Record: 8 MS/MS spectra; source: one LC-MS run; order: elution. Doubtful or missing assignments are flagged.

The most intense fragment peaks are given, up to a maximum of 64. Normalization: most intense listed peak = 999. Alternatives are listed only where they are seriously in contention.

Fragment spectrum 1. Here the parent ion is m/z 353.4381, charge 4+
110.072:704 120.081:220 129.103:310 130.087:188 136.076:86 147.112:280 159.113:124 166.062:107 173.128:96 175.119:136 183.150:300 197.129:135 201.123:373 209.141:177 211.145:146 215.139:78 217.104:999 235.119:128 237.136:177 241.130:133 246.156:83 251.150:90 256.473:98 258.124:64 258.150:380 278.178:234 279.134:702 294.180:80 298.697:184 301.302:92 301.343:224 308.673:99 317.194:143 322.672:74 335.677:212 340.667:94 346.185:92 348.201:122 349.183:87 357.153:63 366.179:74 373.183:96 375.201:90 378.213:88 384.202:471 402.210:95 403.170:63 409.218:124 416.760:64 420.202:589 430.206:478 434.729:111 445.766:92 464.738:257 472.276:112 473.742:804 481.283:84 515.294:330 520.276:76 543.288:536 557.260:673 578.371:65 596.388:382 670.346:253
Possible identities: {"TRDGLTPLHCAAR": 0.99}
Ions assigned: 175.12 = y1, 246.16 = y2, 317.19 = y3, 420.20 = y4, 557.26 = y5, 279.13 = y5++, 670.35 = y6, 335.68 = y6++, 384.20 = y7++, 256.47 = y7+++, 434.73 = y8++, 373.18 = b3, 430.21 = b4, 543.29 = b5, 322.67 = b6++, 241.13 = b2-NH3, 402.21 = a4, 515.29 = a5, 349.18 = precursor-NH3++++, 348.20 = internal PLH, 110.07 = immonium H

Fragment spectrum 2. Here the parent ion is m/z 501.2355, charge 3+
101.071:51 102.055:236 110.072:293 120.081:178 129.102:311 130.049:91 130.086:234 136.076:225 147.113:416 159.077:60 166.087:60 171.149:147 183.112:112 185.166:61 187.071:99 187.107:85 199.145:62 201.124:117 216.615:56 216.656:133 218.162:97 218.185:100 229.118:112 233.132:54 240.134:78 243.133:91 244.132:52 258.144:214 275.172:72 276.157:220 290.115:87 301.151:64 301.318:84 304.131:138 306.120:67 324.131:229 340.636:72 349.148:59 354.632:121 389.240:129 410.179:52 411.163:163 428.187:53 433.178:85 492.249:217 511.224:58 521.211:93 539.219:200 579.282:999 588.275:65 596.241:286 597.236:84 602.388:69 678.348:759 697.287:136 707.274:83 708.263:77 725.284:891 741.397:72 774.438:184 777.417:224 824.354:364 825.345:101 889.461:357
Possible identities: {"DAHSQGEVVSCLEK": 0.99}
Ions assigned: 147.11 = y1, 276.16 = y2, 389.24 = y3, 492.25 = y4, 579.28 = y5, 678.35 = y6, 777.42 = y7, 187.07 = b2, 324.13 = b3, 411.16 = b4, 539.22 = b5, 596.24 = b6, 725.28 = b7, 824.35 = b8, 129.10 = y1-H2O, 130.09 = y1-NH3, 258.14 = y2-H2O, 306.12 = b3-H2O, 521.21 = b5-H2O, 290.12 = b6-NH3++, 707.27 = b7-H2O, 708.26 = b7-NH3, 354.63 = b7-NH3++, 159.08 = a2, 511.22 = a5, 697.29 = a7, 171.15 = internal VV-CO, 187.11 = internal VS, 199.15 = internal VV, 201.12 = internal EV-CO, 229.12 = internal EV, 243.13 = internal LE, 304.13 = internal SCL, 410.18 = internal HSQG, 433.18 = internal SCLE, 101.07 = immonium Q, 102.06 = immonium E, 110.07 = immonium H

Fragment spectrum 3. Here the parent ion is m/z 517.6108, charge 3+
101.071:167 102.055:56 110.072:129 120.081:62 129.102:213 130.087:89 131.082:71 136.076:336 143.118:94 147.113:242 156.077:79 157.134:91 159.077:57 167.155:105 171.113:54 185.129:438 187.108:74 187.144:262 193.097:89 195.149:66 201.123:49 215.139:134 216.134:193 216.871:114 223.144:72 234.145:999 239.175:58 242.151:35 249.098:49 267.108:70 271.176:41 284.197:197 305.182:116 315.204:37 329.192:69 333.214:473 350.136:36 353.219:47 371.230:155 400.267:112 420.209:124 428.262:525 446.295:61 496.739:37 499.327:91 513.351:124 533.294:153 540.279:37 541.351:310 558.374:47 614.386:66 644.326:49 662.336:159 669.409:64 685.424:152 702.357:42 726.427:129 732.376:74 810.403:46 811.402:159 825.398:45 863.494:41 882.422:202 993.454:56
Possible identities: {"RTAVLQGYEIDASK": 0.99}
Ions assigned: 147.11 = y1, 234.15 = y2, 305.18 = y3, 420.21 = y4, 533.29 = y5, 662.34 = y6, 825.40 = y7, 882.42 = y8, 329.19 = b3, 428.26 = b4, 541.35 = b5, 271.18 = b5++, 669.41 = b6, 726.43 = b7, 129.10 = y1-H2O, 130.09 = y1-NH3, 216.13 = y2-H2O, 644.33 = y6-H2O, 993.45 = y9-NH3, 496.74 = y9-H2O++, 400.27 = a4, 513.35 = a5, 131.08 = internal AS-CO, 143.12 = internal AV-CO, 159.08 = internal AS, 171.11 = internal AV, 242.15 = internal LQ, 284.20 = internal AVL, 350.14 = internal GYE, 101.07 = immonium Q, 102.06 = immonium E, 136.08 = immonium Y

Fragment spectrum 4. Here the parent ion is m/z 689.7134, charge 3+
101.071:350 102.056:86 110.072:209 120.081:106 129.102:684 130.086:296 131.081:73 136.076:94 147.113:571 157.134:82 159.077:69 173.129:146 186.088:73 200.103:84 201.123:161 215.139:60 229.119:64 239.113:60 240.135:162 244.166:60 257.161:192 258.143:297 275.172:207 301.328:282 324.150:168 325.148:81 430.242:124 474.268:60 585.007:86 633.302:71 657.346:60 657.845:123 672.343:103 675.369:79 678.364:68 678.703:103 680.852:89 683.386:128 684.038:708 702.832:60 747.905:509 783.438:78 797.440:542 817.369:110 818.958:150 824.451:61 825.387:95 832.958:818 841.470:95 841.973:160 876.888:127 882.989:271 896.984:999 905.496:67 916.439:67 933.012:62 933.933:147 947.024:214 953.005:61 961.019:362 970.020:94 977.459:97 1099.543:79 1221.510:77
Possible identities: {"ANEALRLRLQAEEVAQQK": 0.90}
Ions assigned: 147.11 = y1, 275.17 = y2, 474.27 = y4, 585.01 = y15+++, 186.09 = b2, 683.39 = b12++, 747.91 = b13++, 797.44 = b14++, 832.96 = b15++, 896.98 = b16++, 961.02 = b17++, 129.10 = y1-H2O, 130.09 = y1-NH3, 257.16 = y2-H2O, 258.14 = y2-NH3, 933.01 = y16-NH3++, 824.45 = b15-NH3++, 684.04 = precursor-NH3+++, 200.10 = internal QA, 201.12 = internal EV-CO, 229.12 = internal EV, 101.07 = immonium Q, 102.06 = immonium E

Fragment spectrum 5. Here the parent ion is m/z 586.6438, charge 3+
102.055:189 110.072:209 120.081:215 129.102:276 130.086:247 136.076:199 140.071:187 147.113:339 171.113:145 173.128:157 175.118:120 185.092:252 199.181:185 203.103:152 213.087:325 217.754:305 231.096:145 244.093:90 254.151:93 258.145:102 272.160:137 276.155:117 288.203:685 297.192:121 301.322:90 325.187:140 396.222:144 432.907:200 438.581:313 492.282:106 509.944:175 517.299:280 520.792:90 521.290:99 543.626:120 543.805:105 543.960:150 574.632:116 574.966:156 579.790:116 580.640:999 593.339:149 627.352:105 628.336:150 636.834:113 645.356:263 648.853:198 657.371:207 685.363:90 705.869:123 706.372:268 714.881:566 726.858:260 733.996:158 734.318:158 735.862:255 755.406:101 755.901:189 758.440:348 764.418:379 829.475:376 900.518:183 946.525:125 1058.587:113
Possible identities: {"ETVDQVEELRRDLR": 0.99}
Ions assigned: 175.12 = y1, 288.20 = y2, 543.81 = y8++, 593.34 = y9++, 657.37 = y10++, 714.88 = y11++, 764.42 = y12++, 509.94 = y12+++, 543.63 = y13+++, 231.10 = b2, 735.86 = b12++, 648.85 = y10-NH3++, 705.87 = y11-H2O++, 706.37 = y11-NH3++, 755.41 = y12-H2O++, 755.90 = y12-NH3++, 213.09 = b2-H2O, 726.86 = b12-H2O++, 102.06 = a1, 203.10 = a2, 580.64 = precursor-H2O+++, 244.09 = internal DQ, 543.96 = y13+++ M+1

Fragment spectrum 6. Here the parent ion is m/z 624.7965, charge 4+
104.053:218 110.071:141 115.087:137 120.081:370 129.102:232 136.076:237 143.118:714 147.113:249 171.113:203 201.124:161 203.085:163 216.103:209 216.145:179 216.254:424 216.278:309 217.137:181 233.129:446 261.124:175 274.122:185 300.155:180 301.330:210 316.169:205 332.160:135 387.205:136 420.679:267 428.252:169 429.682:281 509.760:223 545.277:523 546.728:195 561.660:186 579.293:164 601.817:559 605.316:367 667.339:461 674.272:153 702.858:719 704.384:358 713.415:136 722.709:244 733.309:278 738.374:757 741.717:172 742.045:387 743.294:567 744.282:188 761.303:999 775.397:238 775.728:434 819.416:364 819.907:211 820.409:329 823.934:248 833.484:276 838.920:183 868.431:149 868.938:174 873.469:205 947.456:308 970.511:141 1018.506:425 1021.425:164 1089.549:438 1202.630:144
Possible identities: {"ADRDESSPYAAMLAAQDVAQRCK": 0.99}
Ions assigned: 147.11 = y1, 605.32 = y5, 704.38 = y6, 819.42 = y7, 1018.51 = y9, 509.76 = y9++, 1089.55 = y10, 545.28 = y10++, 1202.63 = y11, 601.82 = y11++, 667.34 = y12++, 702.86 = y13++, 738.37 = y14++, 819.91 = y15++, 868.43 = y16++, 579.29 = y16+++, 674.27 = b6, 761.30 = b7, 429.68 = b8++, 1021.43 = b9, 546.73 = b10++, 129.10 = y1-H2O, 743.29 = b7-H2O, 744.28 = b7-NH3, 420.68 = b8-H2O++, 733.31 = a7, 143.12 = internal VA-CO, 171.11 = internal VA, 203.09 = internal AM, 233.13 = internal PY-CO, 261.12 = internal PY, 274.12 = internal AAM, 316.17 = internal AML, 332.16 = internal PYA, 387.21 = internal AAML, 104.05 = immonium M, 136.08 = immonium Y, 820.41 = y15++ M+1, 868.94 = y16++ M+1

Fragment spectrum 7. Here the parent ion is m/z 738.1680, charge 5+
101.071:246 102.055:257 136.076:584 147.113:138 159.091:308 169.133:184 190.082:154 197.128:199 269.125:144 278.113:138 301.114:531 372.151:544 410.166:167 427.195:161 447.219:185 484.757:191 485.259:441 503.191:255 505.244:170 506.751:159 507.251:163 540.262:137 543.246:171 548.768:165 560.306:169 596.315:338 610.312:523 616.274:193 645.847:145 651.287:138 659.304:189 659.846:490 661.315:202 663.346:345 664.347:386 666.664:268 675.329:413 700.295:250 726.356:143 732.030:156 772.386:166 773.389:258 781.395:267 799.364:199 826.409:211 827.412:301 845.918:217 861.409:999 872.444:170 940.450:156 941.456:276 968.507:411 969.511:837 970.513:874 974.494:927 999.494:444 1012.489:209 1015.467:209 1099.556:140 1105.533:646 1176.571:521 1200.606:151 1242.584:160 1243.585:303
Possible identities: {"SGARVDHQTGPIVWGEPGTNGQHAFYQLIHQGTK": 0.60, "anything else": 0.40}
Ions assigned: 147.11 = y1, 1200.61 = y33+++, 505.24 = b10++, 610.31 = b12++, 659.85 = b13++, 781.40 = b15++, 845.92 = b16++, 772.39 = b15-H2O++, 101.07 = immonium Q, 102.06 = immonium E, 136.08 = immonium Y, 159.09 = immonium W
Likely interfering peptide: DGQAMLWDLNEGK/2 at m/z 738.84, with 301.11 = b3, 372.15 = b4, 447.22 = y4, 503.19 = b5, 560.31 = y5, 616.27 = b6, 675.33 = y6, 861.41 = y7, 974.49 = y8, 1105.53 = y9, 1176.57 = y10

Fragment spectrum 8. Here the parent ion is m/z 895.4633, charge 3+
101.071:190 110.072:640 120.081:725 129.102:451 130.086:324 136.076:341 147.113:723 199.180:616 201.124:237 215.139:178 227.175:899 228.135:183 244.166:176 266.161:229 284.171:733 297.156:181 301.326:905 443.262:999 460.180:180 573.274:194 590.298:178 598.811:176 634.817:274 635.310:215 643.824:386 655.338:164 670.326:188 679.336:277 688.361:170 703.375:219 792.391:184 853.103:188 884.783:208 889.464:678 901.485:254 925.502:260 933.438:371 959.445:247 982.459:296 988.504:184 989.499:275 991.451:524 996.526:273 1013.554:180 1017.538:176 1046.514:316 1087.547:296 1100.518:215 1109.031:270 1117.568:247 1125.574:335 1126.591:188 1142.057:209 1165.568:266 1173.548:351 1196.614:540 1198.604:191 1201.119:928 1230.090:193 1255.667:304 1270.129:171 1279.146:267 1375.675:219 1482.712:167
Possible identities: {"VQRAVCMLSNTTAIAEAWARLDHK": 0.90}
Ions assigned: 147.11 = y1, 284.17 = y2, 925.50 = y7, 996.53 = y8, 1125.57 = y9, 1196.61 = y10, 598.81 = y10++, 228.14 = b2, 901.49 = b8, 988.50 = b9, 1375.68 = b13, 1201.12 = b22++, 129.10 = y1-H2O, 130.09 = y1-NH3, 266.16 = y2-H2O, 590.30 = y10-NH3++, 1142.06 = y21-H2O++, 643.82 = b12-H2O++, 679.34 = b13-H2O++, 889.46 = precursor-H2O+++, 101.07 = immonium Q, 110.07 = immonium H
Likely interfering peptide: LLIEMEQRLEQGQAIDDLM(ox)PAQK/3 at m/z 895.79, with 227.18 = b2, 443.26 = y4, 703.38 = y6, 933.44 = y8, 1046.51 = y9, 1255.67 = b10

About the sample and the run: In terms of species, the sample is from Mus musculus. Conditions of this sample: strain: C57BL/10J; extract: SDS lysate, MED FASP LysC and trypsin digest. The protein sample was treated with trypsin for digestion. Data were collected with HCD fragmentation on Q Exactive HF.